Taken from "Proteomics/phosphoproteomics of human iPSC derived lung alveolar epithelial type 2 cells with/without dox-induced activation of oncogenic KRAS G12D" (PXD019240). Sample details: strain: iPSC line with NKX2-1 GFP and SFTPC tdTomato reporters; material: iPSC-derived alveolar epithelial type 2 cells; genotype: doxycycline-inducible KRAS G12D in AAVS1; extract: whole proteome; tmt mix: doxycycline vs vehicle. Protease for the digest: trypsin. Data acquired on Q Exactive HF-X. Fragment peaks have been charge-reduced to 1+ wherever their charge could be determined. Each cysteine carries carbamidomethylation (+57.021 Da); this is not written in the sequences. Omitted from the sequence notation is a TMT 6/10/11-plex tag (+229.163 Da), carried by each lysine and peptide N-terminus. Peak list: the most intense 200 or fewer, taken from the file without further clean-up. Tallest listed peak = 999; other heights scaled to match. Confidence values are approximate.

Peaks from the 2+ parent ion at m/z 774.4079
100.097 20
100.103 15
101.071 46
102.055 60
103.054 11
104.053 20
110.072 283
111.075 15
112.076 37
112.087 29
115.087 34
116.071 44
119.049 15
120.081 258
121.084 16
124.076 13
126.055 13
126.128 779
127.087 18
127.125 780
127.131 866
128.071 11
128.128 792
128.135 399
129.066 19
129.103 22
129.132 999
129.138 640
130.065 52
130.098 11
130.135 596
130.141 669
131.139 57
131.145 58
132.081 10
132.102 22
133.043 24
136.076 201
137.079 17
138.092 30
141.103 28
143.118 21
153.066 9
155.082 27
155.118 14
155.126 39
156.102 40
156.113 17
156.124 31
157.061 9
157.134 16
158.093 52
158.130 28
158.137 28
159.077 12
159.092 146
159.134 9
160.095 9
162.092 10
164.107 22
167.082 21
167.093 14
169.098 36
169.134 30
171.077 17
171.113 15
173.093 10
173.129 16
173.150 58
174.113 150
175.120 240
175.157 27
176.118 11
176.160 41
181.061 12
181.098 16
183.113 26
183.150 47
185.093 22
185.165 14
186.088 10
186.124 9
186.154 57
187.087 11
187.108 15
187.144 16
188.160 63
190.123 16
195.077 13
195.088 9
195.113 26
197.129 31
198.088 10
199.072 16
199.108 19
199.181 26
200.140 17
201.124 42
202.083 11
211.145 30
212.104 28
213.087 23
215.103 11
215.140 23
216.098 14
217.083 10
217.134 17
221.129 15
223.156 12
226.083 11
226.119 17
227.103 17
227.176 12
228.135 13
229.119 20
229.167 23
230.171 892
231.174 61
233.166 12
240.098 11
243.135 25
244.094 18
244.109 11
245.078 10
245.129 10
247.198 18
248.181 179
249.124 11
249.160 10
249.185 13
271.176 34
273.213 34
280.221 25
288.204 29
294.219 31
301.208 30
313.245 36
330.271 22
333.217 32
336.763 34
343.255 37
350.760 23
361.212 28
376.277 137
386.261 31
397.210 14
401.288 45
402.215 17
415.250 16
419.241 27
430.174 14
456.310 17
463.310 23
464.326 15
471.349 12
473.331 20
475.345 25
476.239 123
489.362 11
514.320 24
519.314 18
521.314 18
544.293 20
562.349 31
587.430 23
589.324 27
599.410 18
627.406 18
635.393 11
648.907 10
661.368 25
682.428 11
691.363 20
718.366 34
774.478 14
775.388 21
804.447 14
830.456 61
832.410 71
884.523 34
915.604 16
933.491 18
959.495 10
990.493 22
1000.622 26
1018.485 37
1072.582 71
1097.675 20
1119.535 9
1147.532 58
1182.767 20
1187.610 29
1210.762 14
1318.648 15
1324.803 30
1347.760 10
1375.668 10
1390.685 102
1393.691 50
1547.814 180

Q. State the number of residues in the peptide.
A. Number of residues: 11.

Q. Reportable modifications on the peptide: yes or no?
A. No.

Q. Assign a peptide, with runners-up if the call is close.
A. MDLEGGWELLR
Confidence: very high

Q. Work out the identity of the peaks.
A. y(1) at 175.12; y(2) at 288.20; y(3) at 401.29; y(7) at 830.46; y(8) at 959.50; y(9) at 1072.58; y(10) at 1187.61; b(1) at 361.21; b(2) at 476.24; b(3) at 589.32; b(4) at 718.37; b(6) at 832.41; b(7) at 1018.49; b(8) at 1147.53; y(1)-NH3 at 158.09; y(2)-NH3 at 271.18; a(1) at 333.22; a(7) at 990.49; a(8) at 1119.54; prec at 1547.81; imm(E) at 102.06; imm(M) at 104.05; imm(R-NH3) at 112.09; imm(W) at 159.09; whole tag at 230.17; tag reporter at 126.13; tag reporter at 127.13; tag reporter at 127.13; tag reporter at 128.13; tag reporter at 128.14; tag reporter at 129.13; tag reporter at 129.14; tag reporter at 130.14; tag reporter at 130.14; tag reporter at 131.14; tag reporter at 131.15; imm(W) 13C at 160.10; whole tag 13C at 231.17